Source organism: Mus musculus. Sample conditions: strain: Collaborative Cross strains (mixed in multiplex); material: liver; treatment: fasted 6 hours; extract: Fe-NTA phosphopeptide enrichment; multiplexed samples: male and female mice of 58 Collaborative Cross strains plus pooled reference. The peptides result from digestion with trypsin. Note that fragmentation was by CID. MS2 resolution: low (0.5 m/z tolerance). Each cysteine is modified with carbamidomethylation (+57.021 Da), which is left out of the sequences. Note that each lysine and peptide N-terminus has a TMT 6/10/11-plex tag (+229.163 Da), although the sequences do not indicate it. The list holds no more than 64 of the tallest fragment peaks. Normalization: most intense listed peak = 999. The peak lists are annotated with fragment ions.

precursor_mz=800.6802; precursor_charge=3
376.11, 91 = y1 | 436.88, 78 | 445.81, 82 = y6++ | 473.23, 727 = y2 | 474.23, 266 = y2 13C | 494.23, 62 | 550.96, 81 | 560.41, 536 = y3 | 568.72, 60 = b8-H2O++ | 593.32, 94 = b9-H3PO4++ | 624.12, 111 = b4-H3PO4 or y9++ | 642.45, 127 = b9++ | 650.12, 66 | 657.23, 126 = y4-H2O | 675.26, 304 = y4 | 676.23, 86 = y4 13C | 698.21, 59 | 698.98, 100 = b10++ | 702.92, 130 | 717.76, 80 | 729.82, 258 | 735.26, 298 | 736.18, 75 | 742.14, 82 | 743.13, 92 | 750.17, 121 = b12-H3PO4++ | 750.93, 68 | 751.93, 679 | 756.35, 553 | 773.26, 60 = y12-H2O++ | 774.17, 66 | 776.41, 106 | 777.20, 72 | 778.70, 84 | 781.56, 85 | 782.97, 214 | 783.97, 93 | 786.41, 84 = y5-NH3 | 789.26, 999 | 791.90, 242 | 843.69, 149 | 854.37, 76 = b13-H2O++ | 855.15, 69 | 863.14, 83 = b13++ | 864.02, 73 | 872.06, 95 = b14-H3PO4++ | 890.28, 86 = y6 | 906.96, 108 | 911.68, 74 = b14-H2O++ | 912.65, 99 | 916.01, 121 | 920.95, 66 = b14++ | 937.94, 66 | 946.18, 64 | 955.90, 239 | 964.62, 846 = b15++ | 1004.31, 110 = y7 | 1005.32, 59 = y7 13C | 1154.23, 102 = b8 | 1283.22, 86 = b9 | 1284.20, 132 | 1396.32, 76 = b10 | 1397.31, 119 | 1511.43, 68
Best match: SAS(ph)S(ph)DTSEELNSQDSPK
Confidence: 25%
Also possible: S(ph)ASS(ph)DTSEELNSQDSPK (confidence 10%); SAS(ph)SDTS(ph)EELNSQDSPK (confidence 10%); SASS(ph)DTS(ph)EELNSQDSPK (confidence 10%)